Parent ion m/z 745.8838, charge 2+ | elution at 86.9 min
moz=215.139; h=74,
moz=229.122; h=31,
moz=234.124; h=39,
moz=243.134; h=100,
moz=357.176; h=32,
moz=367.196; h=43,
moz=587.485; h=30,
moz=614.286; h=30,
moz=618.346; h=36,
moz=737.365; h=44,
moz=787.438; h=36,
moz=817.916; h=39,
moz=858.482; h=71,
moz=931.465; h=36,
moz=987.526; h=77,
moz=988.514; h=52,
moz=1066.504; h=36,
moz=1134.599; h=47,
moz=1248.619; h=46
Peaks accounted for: b2 (243.134) | y9 (987.526) | a2 (215.139) | y8 (858.482) | y10 (1134.599) | y11 (1248.619) | precursor-NH3²⁺ (737.365) | y3 (367.196) | y7 (787.438) | b3 (357.176)
Possible identities: {"LENFEAAVHLYGK": "99%"}
Modified residues: none | Elemental formula: C69H103N17O20 | Calculated monoisotopic mass: 1489.7565 Da | Precursor mass error: -2.3 ppm | Explained intensity: 63% | Bond coverage: 6 of 12 | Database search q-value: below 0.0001 | From protein: Small glutamine-rich tetratricopeptide repeat-containing protein alpha (Sgta, Q8BJU0) | Protein positions: 105-117 | Residues whose order the peaks leave open: L1-E2, A7-L10, Y11-K13

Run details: The biological material was derived from Mus musculus. Protease: trypsin. The measurements used Orbitrap Exploris 480 as the mass spectrometer and HCD for fragmentation.